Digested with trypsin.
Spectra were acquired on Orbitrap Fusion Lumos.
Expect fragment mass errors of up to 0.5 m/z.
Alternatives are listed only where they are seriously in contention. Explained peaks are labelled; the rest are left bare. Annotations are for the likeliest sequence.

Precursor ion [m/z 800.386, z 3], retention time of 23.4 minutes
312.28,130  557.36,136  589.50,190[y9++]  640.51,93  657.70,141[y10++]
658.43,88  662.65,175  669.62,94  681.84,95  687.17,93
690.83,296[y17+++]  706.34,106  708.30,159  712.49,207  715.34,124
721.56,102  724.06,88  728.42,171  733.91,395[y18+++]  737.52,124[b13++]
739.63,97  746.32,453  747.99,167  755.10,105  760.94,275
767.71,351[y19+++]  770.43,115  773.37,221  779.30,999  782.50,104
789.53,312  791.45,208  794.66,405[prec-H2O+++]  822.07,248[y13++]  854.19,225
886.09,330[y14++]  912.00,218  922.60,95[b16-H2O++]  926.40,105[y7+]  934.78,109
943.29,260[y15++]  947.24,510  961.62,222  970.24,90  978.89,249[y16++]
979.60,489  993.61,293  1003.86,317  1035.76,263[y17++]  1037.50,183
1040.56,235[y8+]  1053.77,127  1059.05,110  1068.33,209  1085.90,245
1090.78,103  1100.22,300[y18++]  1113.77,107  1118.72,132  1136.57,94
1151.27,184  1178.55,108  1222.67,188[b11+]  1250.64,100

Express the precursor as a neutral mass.
Neutral mass = 3 × (m/z − 1.00728) = 2398.136 Da.

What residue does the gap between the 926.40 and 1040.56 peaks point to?
The distance between the peaks is 114.16, which fits the residue mass of asparagine (N), 114.04.

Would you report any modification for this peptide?
Yes. Mods: oxidation on M15.

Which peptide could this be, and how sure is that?
VTELADKAQEHHNQM[Oxidation]IEAYR [almost certain]